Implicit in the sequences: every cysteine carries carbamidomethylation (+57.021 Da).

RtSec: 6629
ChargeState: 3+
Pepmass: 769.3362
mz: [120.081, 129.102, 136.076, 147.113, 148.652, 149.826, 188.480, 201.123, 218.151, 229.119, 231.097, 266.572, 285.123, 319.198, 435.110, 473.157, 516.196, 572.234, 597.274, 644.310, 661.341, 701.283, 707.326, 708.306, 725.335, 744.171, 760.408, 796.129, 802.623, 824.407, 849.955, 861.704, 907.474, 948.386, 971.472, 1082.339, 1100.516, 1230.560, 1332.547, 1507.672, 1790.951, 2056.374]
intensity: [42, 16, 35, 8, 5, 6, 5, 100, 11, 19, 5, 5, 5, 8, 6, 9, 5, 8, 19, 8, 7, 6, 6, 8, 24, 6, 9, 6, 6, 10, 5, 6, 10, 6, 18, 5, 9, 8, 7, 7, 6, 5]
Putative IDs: {"DIDGDGQVNYEEFVQMM[Oxidation]TAK": "55%", "DIDGDGQVNYEEFVQM[Oxidation]MTAK": "40%"}
Precursor neutral mass: 2304.987 Da
Matched peaks (first sequence):
120.081  imm. F
129.102  y1-H2O
136.076  imm. Y
147.113  y1
201.123  a2
218.151  y2
229.119  b2
319.198  y3
516.196  b5
597.274  y5
701.283  b7
707.326  y6-H2O
708.306  y6-NH3
725.335  y6
760.408  y7-CH4SO
824.407  y7
907.474  y8-CH4SO
971.472  y8
1100.516  y9

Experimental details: Proteins were proteolysed with Asp-N. Recorded with HCD fragmentation (instrument: Orbitrap Exploris 480).